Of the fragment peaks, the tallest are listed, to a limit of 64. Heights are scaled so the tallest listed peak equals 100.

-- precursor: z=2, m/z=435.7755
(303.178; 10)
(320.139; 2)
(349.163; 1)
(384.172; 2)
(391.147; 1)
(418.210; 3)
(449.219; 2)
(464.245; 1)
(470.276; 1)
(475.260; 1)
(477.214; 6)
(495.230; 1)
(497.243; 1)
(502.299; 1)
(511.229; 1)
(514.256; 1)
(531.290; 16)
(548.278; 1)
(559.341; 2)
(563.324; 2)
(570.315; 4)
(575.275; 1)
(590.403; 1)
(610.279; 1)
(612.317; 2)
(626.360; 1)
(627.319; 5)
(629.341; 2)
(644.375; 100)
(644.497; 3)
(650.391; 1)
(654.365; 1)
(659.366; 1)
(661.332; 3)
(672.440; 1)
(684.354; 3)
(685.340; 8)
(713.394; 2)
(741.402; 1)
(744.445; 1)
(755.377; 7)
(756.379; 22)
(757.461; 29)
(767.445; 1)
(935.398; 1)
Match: IILLDQR
Reliability: near certain
Calculated monoisotopic mass: 869.5335 Da
Error: +3.4 ppm
Intensity explained: 61%
Bond coverage: 5 of 6
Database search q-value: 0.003
Stretches of unproven order: Q6-R7
Fragment assignments:
644.375 y5
757.461 y6
531.290 y4
303.178 y2
418.210 y3
626.360 y5-H2O

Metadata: Derived from Phytophthora nicotianae. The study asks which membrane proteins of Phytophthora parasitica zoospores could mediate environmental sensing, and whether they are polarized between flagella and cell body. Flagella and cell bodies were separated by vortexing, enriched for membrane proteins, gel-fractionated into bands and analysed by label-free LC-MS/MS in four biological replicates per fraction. Experimental condition: material: zoospore flagella membrane fraction; time: zoospore stage; medium: V8 liquid medium, then 2% water agar for 7 days, zoospores released in water; extract: membrane-enriched (Mem-PER), SDS-PAGE gel band in-gel tryptic digest. Cleavage enzyme: trypsin. Instrument: timsTOF Pro.